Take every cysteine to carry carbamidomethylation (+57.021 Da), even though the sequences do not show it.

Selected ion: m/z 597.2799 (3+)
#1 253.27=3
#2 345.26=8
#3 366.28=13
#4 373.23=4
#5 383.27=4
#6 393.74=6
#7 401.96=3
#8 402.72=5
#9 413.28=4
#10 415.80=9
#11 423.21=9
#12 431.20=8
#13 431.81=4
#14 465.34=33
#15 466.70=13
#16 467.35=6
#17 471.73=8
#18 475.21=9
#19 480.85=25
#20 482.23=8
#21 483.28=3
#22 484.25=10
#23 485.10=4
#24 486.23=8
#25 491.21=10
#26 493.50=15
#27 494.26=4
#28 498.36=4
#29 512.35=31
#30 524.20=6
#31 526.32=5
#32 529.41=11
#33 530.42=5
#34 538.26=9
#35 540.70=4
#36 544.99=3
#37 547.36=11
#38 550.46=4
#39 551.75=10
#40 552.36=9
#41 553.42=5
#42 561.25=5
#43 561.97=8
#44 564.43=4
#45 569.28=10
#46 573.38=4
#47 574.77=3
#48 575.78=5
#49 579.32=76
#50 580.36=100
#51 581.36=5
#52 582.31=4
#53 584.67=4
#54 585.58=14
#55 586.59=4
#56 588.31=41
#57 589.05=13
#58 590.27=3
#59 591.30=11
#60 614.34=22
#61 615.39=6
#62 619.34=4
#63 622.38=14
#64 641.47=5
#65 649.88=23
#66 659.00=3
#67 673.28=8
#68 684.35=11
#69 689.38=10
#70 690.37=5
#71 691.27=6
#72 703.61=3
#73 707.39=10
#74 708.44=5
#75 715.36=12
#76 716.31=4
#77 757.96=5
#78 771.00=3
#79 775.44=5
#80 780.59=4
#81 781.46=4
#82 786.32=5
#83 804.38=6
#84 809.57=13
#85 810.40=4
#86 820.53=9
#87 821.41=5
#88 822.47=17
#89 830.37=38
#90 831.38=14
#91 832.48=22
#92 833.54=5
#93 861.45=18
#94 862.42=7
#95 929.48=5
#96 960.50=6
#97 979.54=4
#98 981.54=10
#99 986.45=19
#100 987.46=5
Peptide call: ATGGPYGSLGVDYEFEK (confidence 99%)
Mass error: -1.5 ppm
Intensity explained: 32%
Protein match: Heat shock 70 kDa protein 12A (Hspa12a, Q8K0U4)
Location: 341-357
Taxon: Mus musculus
Order taken from the database: A1-T2, G3-Y6, G7-S8, F15-E16
Fragment ions:
y3: 423.21
y4: 552.36
y5: 715.36
y6: 830.37
y6^2: 415.80
y7: 929.48
y7^2: 465.34
y8: 986.45
y11^2: 622.38
y15^2: 809.57
b6: 547.36
b8: 691.27
b9: 804.38
b10: 861.45
b11: 960.50
b11^2: 480.85
b12^2: 538.26
b14^2: 684.35
b16^2: 822.47
b5-18: 366.28
b12-18^2 or b6-18: 529.41
precursor-18^3: 591.30
y5+i: 716.31
y6+i: 831.38
b10+i: 862.42
y8+i: 987.46

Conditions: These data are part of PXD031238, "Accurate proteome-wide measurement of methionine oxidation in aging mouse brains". Source species: Mus musculus. Recorded for this sample: strain: C57BL/6; material: brain cortex. The peptides result from digestion with trypsin. Spectra were acquired by CID fragmentation; the instrument was Orbitrap Fusion Lumos. MS2 resolution: low (0.5 m/z tolerance).